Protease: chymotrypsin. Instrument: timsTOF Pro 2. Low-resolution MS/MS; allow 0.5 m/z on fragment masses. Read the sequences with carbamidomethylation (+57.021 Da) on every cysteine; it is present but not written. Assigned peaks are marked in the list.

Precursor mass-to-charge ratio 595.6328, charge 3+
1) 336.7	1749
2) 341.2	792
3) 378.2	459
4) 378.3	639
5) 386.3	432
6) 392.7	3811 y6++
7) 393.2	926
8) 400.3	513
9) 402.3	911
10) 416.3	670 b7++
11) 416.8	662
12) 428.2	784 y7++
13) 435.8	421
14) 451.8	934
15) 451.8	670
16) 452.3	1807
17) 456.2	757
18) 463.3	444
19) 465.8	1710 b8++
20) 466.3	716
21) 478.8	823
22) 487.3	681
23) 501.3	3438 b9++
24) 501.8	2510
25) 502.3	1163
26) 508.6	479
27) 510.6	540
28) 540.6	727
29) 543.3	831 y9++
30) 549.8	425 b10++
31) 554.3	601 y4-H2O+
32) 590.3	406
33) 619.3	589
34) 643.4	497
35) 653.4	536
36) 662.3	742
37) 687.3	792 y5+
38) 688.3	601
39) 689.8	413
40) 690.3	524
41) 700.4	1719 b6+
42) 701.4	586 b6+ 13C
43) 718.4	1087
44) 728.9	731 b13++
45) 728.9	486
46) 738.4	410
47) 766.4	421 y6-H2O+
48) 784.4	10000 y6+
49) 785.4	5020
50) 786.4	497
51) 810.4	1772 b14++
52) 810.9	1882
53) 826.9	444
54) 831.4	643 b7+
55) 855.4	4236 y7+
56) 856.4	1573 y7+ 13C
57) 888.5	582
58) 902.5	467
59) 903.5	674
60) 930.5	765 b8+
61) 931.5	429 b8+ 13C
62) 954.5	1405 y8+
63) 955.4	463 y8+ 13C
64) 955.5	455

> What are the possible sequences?
  SKKNEIMVAPDKDYF (0.99)